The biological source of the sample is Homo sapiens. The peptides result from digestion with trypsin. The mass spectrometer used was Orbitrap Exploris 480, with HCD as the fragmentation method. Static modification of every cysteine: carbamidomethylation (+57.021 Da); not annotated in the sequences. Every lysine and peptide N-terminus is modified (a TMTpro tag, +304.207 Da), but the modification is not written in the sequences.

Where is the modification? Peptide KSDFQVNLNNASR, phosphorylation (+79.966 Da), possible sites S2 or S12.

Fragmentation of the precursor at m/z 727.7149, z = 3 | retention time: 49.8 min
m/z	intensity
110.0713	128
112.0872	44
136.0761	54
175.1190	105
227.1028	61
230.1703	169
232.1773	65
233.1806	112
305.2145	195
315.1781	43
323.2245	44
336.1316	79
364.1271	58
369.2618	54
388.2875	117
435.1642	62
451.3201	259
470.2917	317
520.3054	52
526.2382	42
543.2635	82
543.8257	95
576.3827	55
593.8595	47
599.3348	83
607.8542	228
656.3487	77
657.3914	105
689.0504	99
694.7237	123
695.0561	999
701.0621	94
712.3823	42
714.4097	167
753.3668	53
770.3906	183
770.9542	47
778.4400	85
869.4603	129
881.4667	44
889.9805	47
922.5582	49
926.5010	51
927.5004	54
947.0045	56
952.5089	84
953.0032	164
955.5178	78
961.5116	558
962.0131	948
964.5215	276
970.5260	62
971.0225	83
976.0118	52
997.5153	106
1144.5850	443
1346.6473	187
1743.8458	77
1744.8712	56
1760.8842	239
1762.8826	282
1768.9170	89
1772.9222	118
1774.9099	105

b3++ at 470.2917, b5++ at 607.8542 and b7++ at 714.4097: consistent with S12, not with S2. The site of modification is S12; the peptide is KSDFQVNLNNAS[Phospho]R.

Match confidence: firm
Peak assignments: 112.0872: Imm-R-NH3, 175.1190: y1, 305.2145: cleaved tag, 315.1781: y3-H3PO4, 369.2618: b1++, 470.2917: b3++, 543.2635: y5-H3PO4, 543.8257: b4++, 607.8542: b5++, 656.3487: y6-H3PO4, 657.3914: b6++, 695.0561: parent-H3PO4+++, 714.4097: b7++, 770.3906: y7-H3PO4, 770.9542: b8++, 869.4603: y8-H3PO4, 997.5153: y9-H3PO4, 1144.5850: y10-H3PO4, 1346.6473: y12-H3PO4